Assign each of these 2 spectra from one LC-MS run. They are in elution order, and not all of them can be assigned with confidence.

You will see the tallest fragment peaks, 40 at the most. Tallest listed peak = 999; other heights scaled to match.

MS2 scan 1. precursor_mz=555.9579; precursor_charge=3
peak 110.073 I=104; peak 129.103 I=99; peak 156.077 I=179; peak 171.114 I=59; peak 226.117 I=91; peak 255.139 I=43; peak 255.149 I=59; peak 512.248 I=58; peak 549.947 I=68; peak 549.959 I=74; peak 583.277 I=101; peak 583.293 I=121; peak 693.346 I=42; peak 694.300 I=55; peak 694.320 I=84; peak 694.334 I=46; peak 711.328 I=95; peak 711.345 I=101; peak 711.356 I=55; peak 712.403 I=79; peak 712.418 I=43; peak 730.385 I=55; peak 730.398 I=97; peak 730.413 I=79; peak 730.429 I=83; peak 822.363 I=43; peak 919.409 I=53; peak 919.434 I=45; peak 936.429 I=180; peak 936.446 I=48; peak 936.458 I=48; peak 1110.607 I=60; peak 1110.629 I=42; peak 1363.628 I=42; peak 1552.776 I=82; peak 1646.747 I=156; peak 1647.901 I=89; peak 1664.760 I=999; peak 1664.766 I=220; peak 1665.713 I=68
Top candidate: IGTGKTATPQQAQEVH, probability 0.99
Monoisotopic mass: 1664.8482 Da
Error: +2.2 ppm
Identified fragments: y1 at 156.077, Imm-H at 110.073, y6 at 711.345, y6-NH3 at 694.320, y15 at 1552.776, b8 at 730.413, b8-H2O at 712.403, precursor-H2O^3+ at 549.959, b2 at 171.114, y2 at 255.149, y4 at 512.248, y8 at 936.458, y8-NH3 at 919.434

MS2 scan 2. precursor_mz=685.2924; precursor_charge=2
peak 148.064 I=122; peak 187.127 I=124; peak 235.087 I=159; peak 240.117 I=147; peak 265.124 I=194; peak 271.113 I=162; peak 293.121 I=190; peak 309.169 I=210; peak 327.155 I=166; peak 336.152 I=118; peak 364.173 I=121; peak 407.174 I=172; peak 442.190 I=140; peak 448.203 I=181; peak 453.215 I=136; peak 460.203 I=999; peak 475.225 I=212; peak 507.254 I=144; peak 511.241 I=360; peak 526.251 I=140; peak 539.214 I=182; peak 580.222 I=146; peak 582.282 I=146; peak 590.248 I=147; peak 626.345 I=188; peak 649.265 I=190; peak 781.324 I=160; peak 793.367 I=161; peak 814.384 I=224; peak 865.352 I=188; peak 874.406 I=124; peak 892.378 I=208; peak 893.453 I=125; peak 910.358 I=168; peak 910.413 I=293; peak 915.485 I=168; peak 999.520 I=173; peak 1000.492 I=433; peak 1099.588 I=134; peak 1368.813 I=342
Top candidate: YEAESSSGVPGTAD, probability 0.60; anything else, probability 0.40
Identified fragments: y5 at 460.203, b9-H2O at 892.378, a2 at 265.124, b6-H2O at 649.265, b2 at 293.121, b9 at 910.358, b5 at 580.222, y5-H2O at 442.190, a3 at 336.152

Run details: organism=Homo sapiens. Sample details: run type: fraction series; strain: IHW09052; material: HLA-homozygous B lymphoblastoid cells; medium: RPMI with 15% fetal bovine serum and sodium pyruvate; extract: HLA-DQ-bound peptides (SPVL3 antibody affinity eluate); fraction: RP-HPLC fraction 16. Sample preparation did not include digestion with a protease. The measurements were made on TripleTOF 5600.